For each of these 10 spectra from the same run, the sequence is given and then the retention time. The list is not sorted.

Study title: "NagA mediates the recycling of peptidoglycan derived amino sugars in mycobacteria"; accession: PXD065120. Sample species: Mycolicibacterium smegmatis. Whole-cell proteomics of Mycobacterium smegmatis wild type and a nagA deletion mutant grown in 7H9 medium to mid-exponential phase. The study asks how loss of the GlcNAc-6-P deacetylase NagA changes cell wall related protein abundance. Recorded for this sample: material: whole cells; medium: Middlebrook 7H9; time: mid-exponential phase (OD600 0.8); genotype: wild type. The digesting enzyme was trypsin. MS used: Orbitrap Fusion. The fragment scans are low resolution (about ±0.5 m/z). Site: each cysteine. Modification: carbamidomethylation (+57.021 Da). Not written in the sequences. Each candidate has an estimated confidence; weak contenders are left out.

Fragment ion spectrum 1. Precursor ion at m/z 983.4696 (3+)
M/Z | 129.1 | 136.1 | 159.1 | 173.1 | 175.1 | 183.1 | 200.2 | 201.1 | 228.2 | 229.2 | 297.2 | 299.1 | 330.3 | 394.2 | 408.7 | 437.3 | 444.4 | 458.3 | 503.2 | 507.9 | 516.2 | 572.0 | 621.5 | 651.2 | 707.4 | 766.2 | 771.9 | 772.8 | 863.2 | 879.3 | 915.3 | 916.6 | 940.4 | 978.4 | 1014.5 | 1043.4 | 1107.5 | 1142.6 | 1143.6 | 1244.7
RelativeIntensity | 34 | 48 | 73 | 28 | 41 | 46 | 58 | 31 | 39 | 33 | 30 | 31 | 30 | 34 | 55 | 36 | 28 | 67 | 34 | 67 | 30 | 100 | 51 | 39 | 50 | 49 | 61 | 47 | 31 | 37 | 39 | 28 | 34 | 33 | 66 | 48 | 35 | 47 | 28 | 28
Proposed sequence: HIDHPSEVVQVGDEVTVEVLDVDM(ox)DR
Est. probability: 99%
Fragment annotation:
* 175.1 = y1
* 408.7 = b7++
* 437.3 = y3
* 458.3 = b8++
* 503.2 = b4
* 507.9 = b9++
* 572.0 = b10++
* 621.5 = b11++
* 651.2 = y5
* 707.4 = b13++
* 766.2 = y6
* 771.9 = b14++
* 879.3 = y7
* 915.3 = b8
* 978.4 = y8
* 1014.5 = b9
* 1107.5 = y9
* 1142.6 = b10
* 1143.6 = b10 13C
RT (min): 86.5

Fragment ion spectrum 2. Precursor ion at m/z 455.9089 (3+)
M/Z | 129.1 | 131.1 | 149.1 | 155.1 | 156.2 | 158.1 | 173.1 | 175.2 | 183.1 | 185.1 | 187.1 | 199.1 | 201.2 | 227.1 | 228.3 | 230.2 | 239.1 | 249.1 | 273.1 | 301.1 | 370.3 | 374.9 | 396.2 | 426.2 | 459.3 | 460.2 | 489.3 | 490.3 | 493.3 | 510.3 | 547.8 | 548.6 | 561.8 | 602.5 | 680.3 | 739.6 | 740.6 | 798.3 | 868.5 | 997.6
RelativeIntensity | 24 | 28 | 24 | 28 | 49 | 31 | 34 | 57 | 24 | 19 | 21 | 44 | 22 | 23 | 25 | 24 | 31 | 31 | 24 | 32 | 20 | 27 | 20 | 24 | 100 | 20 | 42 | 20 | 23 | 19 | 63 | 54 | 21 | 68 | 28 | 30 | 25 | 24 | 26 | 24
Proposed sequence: LSAPEEHLNSIR
Est. probability: 99%
Fragment annotation:
* 173.1 = a2
* 175.2 = y1
* 183.1 = b2-H2O
* 185.1 = b4++
* 201.2 = b2
* 370.3 = y6++
* 489.3 = y4
* 547.8 = y9++
* 602.5 = y5
* 739.6 = y6
* 868.5 = y7
* 997.6 = y8
RT (min): 33.1

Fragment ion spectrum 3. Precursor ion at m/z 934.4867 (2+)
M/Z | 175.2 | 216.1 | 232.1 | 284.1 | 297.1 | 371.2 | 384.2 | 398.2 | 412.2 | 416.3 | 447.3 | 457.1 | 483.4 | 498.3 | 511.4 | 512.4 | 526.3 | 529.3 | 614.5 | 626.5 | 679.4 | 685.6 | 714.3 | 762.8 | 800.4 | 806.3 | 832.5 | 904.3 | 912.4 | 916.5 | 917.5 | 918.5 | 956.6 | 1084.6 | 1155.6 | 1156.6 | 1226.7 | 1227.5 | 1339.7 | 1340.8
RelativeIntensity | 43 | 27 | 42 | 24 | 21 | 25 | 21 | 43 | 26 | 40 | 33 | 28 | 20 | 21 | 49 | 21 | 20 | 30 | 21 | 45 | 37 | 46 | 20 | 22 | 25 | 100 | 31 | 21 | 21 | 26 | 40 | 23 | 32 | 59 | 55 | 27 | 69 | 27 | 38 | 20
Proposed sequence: VTNTLIAAGAGVDTHYHK
Est. probability: 99%
Fragment annotation:
* 297.1 = b3-H2O
* 398.2 = b4-H2O
* 416.3 = b4
* 447.3 = y3
* 511.4 = b5-H2O
* 512.4 = b5-H2O 13C
* 529.3 = b5
* 614.5 = a6
* 685.6 = y5 or a7
* 800.4 = y6
* 956.6 = y8
* 1084.6 = y10
* 1155.6 = y11
* 1156.6 = y11 13C
* 1226.7 = y12
* 1227.5 = y12 13C
* 1339.7 = y13
* 1340.8 = y13 13C
RT (min): 35.4

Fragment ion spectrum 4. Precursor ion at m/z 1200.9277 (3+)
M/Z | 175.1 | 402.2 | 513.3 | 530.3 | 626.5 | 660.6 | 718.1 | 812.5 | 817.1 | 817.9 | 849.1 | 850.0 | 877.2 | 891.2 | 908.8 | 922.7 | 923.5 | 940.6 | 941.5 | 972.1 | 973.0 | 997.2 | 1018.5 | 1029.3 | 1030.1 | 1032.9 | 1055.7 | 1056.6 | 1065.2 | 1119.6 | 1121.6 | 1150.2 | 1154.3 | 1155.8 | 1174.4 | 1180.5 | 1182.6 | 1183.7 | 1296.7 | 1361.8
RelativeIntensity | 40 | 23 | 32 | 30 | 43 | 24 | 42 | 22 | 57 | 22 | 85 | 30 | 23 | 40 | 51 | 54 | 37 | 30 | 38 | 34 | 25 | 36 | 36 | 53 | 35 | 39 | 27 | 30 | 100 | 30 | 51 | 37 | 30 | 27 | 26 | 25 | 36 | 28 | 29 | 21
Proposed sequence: RGAEVLWEQLHDM(ox)DFVNALGALTGNM(ox)AVQQVR
Est. probability: 99%
Fragment annotation:
* 175.1 = y1
* 402.2 = y3
* 513.3 = b5
* 530.3 = y4
* 626.5 = b6
* 660.6 = b11++
* 718.1 = b12++
* 812.5 = b7
* 849.1 = b14++
* 922.7 = b15++
* 941.5 = b8
* 972.1 = b16++
* 1018.5 = y9
* 1029.3 = b17++
* 1055.7 = b18-H2O++
* 1119.6 = y10
* 1182.6 = b10
* 1183.7 = b10 13C
RT (min): 102.7

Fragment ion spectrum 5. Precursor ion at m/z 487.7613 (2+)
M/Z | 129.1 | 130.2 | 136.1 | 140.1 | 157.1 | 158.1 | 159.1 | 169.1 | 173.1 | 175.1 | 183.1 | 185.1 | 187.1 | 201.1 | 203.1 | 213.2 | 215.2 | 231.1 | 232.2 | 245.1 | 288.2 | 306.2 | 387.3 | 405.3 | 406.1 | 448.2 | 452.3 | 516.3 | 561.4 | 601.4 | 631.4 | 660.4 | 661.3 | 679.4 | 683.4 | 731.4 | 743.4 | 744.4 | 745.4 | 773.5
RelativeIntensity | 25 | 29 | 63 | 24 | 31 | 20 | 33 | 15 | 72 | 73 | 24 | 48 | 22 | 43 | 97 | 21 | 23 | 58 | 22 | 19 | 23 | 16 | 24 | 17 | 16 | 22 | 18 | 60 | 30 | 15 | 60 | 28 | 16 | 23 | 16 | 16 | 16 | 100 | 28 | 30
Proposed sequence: TELDEVLR
Est. probability: 99%
Fragment annotation:
* 157.1 = y1-H2O
* 175.1 = y1
* 203.1 = a2
* 213.2 = b2-H2O
* 231.1 = b2
* 288.2 = y2
* 387.3 = y3
* 516.3 = y4
* 631.4 = y5
* 744.4 = y6
* 745.4 = y6 13C
RT (min): 51.0

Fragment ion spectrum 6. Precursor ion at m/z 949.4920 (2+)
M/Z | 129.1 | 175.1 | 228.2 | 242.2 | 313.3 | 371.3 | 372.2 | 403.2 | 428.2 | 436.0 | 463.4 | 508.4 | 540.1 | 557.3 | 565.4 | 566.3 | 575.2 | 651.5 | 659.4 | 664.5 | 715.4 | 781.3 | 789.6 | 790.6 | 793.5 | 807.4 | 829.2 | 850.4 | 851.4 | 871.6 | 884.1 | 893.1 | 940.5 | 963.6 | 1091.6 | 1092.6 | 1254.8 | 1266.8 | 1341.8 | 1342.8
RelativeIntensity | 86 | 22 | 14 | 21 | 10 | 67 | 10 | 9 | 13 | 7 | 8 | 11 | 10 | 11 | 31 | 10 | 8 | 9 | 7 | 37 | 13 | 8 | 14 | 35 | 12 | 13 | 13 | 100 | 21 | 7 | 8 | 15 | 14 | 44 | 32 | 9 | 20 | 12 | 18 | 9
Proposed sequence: LKADESYQIGEVGHPVR
Est. probability: 99%
Fragment annotation:
* 175.1 = y1
* 242.2 = b2
* 313.3 = b3
* 371.3 = y3
* 372.2 = y3 13C
* 428.2 = b4
* 508.4 = y4
* 540.1 = b5-NH3
* 557.3 = b5
* 565.4 = y5
* 566.3 = y5 13C
* 664.5 = y6
* 789.6 = b7-H2O
* 793.5 = y7
* 807.4 = b7
* 829.2 = y15++
* 850.4 = y8
* 851.4 = y8 13C
* 884.1 = y16-H2O++
* 893.1 = y16++
* 940.5 = p-H2O++
* 963.6 = y9
* 1091.6 = y10
* 1092.6 = y10 13C
* 1254.8 = y11
* 1341.8 = y12
* 1342.8 = y12 13C
RT (min): 33.9

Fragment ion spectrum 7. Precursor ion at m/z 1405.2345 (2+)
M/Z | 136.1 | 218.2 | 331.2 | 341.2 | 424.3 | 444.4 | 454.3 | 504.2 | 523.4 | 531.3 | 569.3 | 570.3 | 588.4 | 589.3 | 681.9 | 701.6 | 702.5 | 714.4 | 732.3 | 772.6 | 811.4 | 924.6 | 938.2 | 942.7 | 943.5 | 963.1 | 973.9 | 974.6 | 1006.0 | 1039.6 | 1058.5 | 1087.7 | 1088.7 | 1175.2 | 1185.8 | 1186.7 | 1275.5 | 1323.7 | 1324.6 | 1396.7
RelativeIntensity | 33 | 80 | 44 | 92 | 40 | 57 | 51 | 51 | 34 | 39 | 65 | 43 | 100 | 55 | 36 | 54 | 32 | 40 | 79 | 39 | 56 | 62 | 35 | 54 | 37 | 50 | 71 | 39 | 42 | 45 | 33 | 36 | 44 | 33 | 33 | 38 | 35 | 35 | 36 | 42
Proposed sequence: YPGGELDLEIVHATEGADGIALGSLLAK
Est. probability: 99%
Fragment annotation:
* 218.2 = y2
* 331.2 = y3
* 444.4 = y4
* 504.2 = b5
* 531.3 = y5
* 588.4 = y6
* 701.6 = y7
* 702.5 = y7 13C
* 714.4 = b7-H2O
* 732.3 = b7
* 772.6 = y8
* 942.7 = y10
* 963.1 = b19++
* 974.6 = b9
* 1087.7 = b10
* 1185.8 = y13
* 1186.7 = b11
* 1275.5 = y26++
* 1323.7 = b12
* 1324.6 = b12 13C
RT (min): 104.8

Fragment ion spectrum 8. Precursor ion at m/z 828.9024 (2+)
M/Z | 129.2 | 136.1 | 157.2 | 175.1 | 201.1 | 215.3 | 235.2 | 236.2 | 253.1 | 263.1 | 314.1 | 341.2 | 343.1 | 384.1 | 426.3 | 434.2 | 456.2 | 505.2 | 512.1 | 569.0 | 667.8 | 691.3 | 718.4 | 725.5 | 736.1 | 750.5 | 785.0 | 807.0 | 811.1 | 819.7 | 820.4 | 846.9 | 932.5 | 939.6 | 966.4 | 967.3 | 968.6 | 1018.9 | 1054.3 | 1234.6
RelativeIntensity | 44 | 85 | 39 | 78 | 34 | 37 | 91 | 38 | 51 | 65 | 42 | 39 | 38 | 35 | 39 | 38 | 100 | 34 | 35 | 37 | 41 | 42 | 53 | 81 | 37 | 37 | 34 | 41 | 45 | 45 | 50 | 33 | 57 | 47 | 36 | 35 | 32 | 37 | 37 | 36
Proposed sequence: LRADFDVDSSGAFTR
Est. probability: 99%
Fragment annotation:
* 157.2 = y1-H2O
* 175.1 = y1
* 341.2 = b3
* 456.2 = b4
* 718.4 = b6
* 725.5 = y7
* 819.7 = p-H2O++
* 932.5 = b8
* 939.6 = y9
* 1054.3 = y10
* 1234.6 = b12
RT (min): 53.3

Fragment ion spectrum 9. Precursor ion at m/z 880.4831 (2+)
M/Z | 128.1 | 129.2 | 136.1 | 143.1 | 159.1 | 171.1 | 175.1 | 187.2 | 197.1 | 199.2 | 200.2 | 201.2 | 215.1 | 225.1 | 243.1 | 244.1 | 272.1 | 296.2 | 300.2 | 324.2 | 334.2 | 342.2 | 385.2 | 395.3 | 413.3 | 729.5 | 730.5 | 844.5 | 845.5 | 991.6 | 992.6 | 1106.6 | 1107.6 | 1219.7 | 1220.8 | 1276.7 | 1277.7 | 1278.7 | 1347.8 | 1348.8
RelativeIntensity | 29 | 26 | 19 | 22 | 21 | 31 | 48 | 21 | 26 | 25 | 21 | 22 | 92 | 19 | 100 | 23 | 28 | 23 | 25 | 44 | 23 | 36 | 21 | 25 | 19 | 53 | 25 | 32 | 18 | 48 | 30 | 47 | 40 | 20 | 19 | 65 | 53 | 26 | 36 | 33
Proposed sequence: ELVAAGLDFDTALAVVR
Est. probability: 99%
Fragment annotation:
* 175.1 = y1
* 215.1 = a2
* 225.1 = b2-H2O
* 243.1 = b2
* 324.2 = b3-H2O
* 342.2 = b3
* 385.2 = a4
* 395.3 = b4-H2O
* 413.3 = b4
* 729.5 = y7
* 730.5 = y7 13C
* 844.5 = y8
* 845.5 = y8 13C
* 991.6 = y9
* 992.6 = y9 13C
* 1106.6 = y10
* 1107.6 = y10 13C
* 1219.7 = y11
* 1220.8 = y11 13C
* 1276.7 = y12
* 1277.7 = y12 13C
* 1347.8 = y13
* 1348.8 = y13 13C
RT (min): 104.9

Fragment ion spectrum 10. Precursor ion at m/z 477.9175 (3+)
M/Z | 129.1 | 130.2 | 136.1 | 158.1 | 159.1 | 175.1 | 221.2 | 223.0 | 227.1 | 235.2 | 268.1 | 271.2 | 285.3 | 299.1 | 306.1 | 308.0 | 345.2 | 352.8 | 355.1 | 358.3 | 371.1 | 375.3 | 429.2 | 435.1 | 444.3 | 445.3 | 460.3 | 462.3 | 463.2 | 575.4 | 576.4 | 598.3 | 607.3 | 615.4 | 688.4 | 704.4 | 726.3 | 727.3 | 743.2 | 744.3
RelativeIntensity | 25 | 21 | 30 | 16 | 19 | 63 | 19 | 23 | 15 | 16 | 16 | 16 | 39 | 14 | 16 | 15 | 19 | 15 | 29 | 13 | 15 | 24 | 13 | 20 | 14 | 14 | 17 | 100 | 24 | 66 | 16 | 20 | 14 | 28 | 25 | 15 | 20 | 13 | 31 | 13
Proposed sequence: FHLDKSPFDAVR
Est. probability: 98%
Fragment annotation:
* 158.1 = y1-NH3
* 175.1 = y1
* 285.3 = b2
* 345.2 = y3
* 352.8 = y6++
* 429.2 = y11+++
* 460.3 = y4 or y8++
* 607.3 = y5
* 704.4 = y6
RT (min): 46.8